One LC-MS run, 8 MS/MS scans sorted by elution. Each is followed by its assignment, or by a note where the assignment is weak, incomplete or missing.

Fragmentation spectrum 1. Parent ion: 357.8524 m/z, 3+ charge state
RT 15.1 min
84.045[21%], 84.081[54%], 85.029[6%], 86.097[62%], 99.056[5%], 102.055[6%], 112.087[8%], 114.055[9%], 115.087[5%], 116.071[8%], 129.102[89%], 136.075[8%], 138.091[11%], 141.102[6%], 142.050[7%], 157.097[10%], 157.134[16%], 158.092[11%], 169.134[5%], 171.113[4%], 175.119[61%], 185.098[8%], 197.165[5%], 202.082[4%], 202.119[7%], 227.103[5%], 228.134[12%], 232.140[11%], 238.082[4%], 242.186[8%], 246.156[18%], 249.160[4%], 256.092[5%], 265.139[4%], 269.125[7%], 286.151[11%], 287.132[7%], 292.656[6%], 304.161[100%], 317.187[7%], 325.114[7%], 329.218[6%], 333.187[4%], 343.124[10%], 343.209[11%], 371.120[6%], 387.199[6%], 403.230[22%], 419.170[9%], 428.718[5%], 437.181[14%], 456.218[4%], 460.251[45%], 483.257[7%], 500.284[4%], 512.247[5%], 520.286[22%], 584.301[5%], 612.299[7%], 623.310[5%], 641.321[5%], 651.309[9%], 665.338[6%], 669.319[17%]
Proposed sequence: KISN(-nh3)GEGVER
Conf.: moderate, 65%
Peak assignments: y1 (175.12); y2 (304.16); y3 (403.23); y3++ (202.12); y4 (460.25); b2 (242.19); b3 (329.22); b5 (483.26); b6 (612.30); b7 (669.32); y1-NH3 (158.09); y2-H2O (286.15); y2-NH3 (287.13); b7-H2O (651.31); a6 (584.30); a7 (641.32); GV-CO internal (129.10); GV internal (157.10); SN(-nh3)GE internal (371.12); imm. E-H2O (84.05); imm. K-NH3 (84.08); imm. L/I (86.10); imm. E (102.06); imm. R-NH3 (112.09)

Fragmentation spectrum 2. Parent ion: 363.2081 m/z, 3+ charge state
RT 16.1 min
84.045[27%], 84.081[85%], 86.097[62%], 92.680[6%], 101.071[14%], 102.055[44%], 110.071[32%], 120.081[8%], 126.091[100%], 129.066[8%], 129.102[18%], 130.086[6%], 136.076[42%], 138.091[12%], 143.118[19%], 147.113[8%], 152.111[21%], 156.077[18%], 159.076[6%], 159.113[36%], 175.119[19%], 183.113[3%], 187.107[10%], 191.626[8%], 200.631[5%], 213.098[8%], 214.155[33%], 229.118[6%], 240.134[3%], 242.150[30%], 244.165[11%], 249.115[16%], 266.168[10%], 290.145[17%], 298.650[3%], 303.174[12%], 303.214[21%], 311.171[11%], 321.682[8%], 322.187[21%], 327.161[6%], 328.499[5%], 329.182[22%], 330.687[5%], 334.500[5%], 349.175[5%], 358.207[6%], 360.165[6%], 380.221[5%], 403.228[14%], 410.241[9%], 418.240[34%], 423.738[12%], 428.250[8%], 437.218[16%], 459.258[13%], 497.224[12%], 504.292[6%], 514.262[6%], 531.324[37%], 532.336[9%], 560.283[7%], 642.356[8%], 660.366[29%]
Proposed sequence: K(ac)ASVEIDRK
Conf.: strong, 90%
Peak assignments: y1 (147.11); y2 (303.21); y2++ (152.11); y3 (418.24); y4 (531.32); y4++ (266.17); y5 (660.37); y5++ (330.69); y6++ (380.22); y7++ (423.74); y8++ (459.26); b2 (242.15); b3 (329.18); b4 (428.25); y1-H2O (129.10); y1-NH3 (130.09); y5-H2O (642.36); y5-H2O++ (321.68); b3-H2O (311.17); b4-H2O (410.24); a1 (143.12); a2 (214.16); EIDR internal (514.26); imm. E-H2O (84.05); imm. K-NH3 (84.08); imm. L/I (86.10); imm. E (102.06); imm. K(ac)-NH3 (126.09)

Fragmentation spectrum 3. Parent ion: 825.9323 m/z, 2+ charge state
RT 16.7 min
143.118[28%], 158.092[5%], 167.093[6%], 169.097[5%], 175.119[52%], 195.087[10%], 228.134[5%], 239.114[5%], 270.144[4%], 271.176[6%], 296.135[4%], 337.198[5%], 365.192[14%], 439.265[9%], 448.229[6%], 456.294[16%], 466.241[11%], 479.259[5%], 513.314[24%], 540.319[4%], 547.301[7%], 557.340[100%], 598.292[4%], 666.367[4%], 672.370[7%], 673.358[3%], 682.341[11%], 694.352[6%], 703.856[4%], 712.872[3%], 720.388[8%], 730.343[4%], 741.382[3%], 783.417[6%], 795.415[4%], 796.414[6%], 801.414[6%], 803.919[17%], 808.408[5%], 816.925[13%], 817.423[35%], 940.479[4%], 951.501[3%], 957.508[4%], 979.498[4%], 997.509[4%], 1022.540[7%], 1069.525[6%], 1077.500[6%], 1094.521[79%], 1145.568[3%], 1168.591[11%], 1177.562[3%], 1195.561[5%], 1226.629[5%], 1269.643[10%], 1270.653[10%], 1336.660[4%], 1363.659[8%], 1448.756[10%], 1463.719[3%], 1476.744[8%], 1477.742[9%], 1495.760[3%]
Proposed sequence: (cam)-IGHTVEREDTPAIR
Conf.: moderate, 70%
Peak assignments: y1 (175.12); y4 (456.29); y5 (557.34); y6 (672.37); y7 (801.41); y8 (957.51); y8++ (479.26); b2 (228.13); b3 (365.19); b4 (466.24); b6 (694.35); b8 (979.50); b9 (1094.52); b10 (1195.56); b10++ (598.29); b12 (1363.66); b12++ (682.34); b13 (1476.74); y1-NH3 (158.09); y2-NH3 (271.18); y4-NH3 (439.27); y5-NH3 (540.32); y8-NH3 (940.48); y9-NH3 (1069.53); y10-NH3 (1168.59); y11-NH3 (1269.64); y12-NH3++ (703.86); y13-NH3 (1463.72); b4-H2O (448.23); b5-H2O (547.30); b9-NH3 (1077.50); b10-H2O (1177.56); a1 (143.12); a3 (337.20); a8 (951.50); a13 (1448.76); precursor-H2O++ (816.93); precursor-NH3++ (817.42); GH-CO internal (167.09); PA internal (169.10); GH internal (195.09); HT internal (239.11); TPA internal (270.14); GHT internal (296.14); y11-NH3 isotope (1270.65); b13 isotope (1477.74)

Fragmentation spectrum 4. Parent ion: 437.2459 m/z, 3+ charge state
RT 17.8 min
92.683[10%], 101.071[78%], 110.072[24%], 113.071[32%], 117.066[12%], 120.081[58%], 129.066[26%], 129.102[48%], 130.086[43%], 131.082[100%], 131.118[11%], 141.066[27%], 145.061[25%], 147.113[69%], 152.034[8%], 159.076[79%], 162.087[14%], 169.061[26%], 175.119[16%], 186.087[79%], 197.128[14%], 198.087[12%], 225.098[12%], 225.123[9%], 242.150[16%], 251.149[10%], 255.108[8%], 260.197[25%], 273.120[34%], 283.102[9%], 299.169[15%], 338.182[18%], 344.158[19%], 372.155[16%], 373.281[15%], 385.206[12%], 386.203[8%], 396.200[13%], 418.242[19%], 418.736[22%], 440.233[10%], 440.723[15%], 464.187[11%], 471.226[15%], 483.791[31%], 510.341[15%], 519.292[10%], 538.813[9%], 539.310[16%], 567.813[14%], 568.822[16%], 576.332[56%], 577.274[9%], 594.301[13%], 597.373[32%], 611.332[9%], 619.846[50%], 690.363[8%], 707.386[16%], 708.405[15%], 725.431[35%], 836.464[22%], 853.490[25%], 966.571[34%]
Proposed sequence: ASGQLQQSHLLK
Conf.: very strong, 99%
Specificity: one end was not made by the enzyme
Peak assignments: y1 (147.11); y2 (260.20); y3 (373.28); y4 (510.34); y5 (597.37); y6 (725.43); y7 (853.49); y8 (966.57); y8++ (483.79); y10++ (576.33); y11++ (619.85); b2 (159.08); b4 (344.16); y1-H2O (129.10); y1-NH3 (130.09); y6-NH3 (708.41); y7-NH3 (836.46); y7-H2O++ (418.24); y7-NH3++ (418.74); y9-H2O++ (538.81); y9-NH3++ (539.31); y10-NH3++ (567.81); y11-NH3++ (611.33); b2-H2O (141.07); b3-H2O (198.09); a2 (131.08); SG-CO internal (117.07); SG internal (145.06); GQ internal (186.09); SH internal (225.10); QL internal (242.15); HL internal (251.15); SGQ-H2O internal (255.11); SGQ internal (273.12); GQL internal (299.17); SHL internal (338.18); SGQL internal (386.20); imm. Q (101.07); imm. H (110.07)

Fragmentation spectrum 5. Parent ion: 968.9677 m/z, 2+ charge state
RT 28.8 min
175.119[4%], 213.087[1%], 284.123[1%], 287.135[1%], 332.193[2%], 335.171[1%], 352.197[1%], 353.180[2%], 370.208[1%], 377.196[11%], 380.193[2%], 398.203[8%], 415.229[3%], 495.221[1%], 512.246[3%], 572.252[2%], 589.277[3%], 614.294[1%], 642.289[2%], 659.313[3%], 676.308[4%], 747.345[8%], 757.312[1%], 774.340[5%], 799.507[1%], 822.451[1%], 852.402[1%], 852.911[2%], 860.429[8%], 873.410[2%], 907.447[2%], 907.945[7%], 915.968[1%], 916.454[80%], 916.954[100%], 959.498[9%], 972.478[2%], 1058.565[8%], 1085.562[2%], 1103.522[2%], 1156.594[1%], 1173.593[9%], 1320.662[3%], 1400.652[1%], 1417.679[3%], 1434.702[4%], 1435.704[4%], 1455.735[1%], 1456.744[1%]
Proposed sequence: (cam)-KGEMNFDVVIASPDAMR
Conf.: weak, 50%
Alternative assignments: KGEM(cam)NFDVVIASPDAMR [very weak, 10%]; K(cam)GEMNFDVVIASPDAMR [very weak, 5%]; KGE(cam)MNFDVVIASPDAMR [very weak, 5%]
Same sequence; the site is what is uncertain.
Peak assignments, assuming the first: y1 (175.12); y3 (377.20); y5 (589.28); y6 (676.31); y7 (747.35); y8 (860.43); y9 (959.50); y10 (1058.57); y11 (1173.59); y12 (1320.66); y13 (1434.70); y5-NH3 (572.25); y13-NH3 (1417.68); PDA internal (284.12); y13 isotope (1435.70)

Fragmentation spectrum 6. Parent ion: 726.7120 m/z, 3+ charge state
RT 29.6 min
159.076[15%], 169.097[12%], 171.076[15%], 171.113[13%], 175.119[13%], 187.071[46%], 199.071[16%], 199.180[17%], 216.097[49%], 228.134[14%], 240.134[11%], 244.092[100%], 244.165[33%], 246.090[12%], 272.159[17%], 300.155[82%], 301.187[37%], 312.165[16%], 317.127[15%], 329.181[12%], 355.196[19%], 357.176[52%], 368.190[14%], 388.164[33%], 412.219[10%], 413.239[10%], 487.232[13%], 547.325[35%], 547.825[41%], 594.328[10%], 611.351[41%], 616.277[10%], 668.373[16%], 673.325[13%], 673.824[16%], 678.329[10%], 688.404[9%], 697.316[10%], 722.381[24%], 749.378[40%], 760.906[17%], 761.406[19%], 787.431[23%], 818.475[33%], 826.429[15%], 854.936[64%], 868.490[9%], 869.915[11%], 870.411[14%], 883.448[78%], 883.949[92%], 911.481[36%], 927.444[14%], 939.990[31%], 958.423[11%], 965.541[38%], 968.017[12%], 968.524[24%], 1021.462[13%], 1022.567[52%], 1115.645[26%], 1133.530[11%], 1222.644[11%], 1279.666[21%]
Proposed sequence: GEILGGMAAVE(cam)QPEKPAAQPK
Conf.: weak, 50%
Alternative assignments: GEILGGMAAVEQPEK(cam)PAAQPK [very weak, 10%]; GEILGGMAAVEQPE(cam)KPAAQPK [very weak, 5%]
Same sequence; the site is what is uncertain.
Peak assignments, assuming the first: y2 (244.17); y6 (611.35); y8 (868.49); y9 (965.54); y11 (1279.67); y14++ (760.91); y15++ (826.43); y16++ (854.94); y17++ (883.45); y18++ (939.99); b2 (187.07); b3 (300.16); b4 (413.24); y3-NH3 (355.20); y6-NH3 (594.33); a2 (159.08); a3 (272.16); LGG internal (228.13); PAA internal (240.13); GGM internal (246.09); GGMA internal (317.13); AVE(cam) internal (357.18); PAAQ internal (368.19); y14++ isotope (761.41); y17++ isotope (883.95)

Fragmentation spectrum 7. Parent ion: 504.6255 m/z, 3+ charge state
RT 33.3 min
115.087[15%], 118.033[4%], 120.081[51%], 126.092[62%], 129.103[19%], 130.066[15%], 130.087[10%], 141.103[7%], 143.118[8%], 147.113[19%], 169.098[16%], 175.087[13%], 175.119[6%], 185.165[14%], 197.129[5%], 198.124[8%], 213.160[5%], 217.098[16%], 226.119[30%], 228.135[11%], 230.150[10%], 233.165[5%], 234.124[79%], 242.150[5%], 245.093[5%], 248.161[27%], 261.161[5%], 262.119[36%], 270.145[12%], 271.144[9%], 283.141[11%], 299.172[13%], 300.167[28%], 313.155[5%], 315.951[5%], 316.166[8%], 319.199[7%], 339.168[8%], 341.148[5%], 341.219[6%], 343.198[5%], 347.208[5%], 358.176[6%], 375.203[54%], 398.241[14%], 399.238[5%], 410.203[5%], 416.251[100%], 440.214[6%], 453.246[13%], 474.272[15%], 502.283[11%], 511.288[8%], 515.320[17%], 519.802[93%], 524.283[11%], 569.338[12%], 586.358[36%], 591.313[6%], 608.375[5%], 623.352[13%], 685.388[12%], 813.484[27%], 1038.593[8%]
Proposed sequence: NFLVPQGK(ac)AVPATK
Conf.: strong, 90%
Peak assignments: y1 (147.11); y2 (248.16); y3 (319.20); y4 (416.25); y5 (515.32); y6 (586.36); y8 (813.48); y10 (1038.59); y10++ (519.80); y11++ (569.34); b2 (262.12); b3 (375.20); b4 (474.27); y1-H2O (129.10); y1-NH3 (130.09); y2-H2O (230.15); y4-H2O (398.24); y10-NH3++ (511.29); b2-NH3 (245.09); b3-NH3 (358.18); a2 (234.12); a3 (347.21); PA-CO internal (141.10); PA internal (169.10); LV-CO internal (185.17); VP internal (197.13); PQ-CO internal (198.12); LV internal (213.16); PQ internal (226.12); GK(ac) internal (228.14); FL-CO internal (233.17); K(ac)A internal (242.15); FL internal (261.16); PAT internal (270.15); PQG internal (283.14); GK(ac)A internal (299.17); K(ac)AV internal (341.22); PQGK(ac) internal (453.25); PQGK(ac)A internal (524.28); PQGK(ac)AV internal (623.35); imm. F (120.08); imm. K(ac)-NH3 (126.09); imm. K(ac) (143.12)

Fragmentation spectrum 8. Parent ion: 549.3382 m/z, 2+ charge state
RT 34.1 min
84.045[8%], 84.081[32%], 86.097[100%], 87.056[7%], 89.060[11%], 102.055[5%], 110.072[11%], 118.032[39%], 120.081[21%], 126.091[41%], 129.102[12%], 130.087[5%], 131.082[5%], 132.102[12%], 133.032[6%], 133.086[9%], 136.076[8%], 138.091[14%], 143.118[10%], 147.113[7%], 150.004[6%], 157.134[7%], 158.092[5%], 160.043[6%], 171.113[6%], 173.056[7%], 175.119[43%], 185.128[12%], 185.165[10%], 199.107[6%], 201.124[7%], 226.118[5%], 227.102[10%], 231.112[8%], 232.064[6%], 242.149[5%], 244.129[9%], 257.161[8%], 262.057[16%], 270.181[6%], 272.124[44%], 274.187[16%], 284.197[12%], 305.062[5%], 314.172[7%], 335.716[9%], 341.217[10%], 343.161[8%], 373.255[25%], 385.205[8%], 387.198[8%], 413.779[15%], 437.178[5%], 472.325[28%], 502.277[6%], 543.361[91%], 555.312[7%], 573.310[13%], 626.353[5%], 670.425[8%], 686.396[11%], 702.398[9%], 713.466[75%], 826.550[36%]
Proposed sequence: GDVLK(ac)AVVVR
Conf.: strong, 90%
Peak assignments: y1 (175.12); y2 (274.19); y3 (373.26); y4 (472.33); y5 (543.36); y6 (713.47); y7 (826.55); y7++ (413.78); b2 (173.06); b3 (272.12); b4 (385.21); b5 (555.31); b6 (626.35); y1-NH3 (158.09); y2-NH3 (257.16); a3 (244.13); AV internal (171.11); K(ac)A internal (242.15); AVV internal (270.18); LK(ac) internal (284.20); K(ac)AV internal (341.22); imm. L/I (86.10); imm. K(ac)-NH3 (126.09); imm. K(ac) (143.12)

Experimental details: Experimental condition: method: data-dependent acquisition. Cleaved with trypsin. Which fragmentation method? HCD.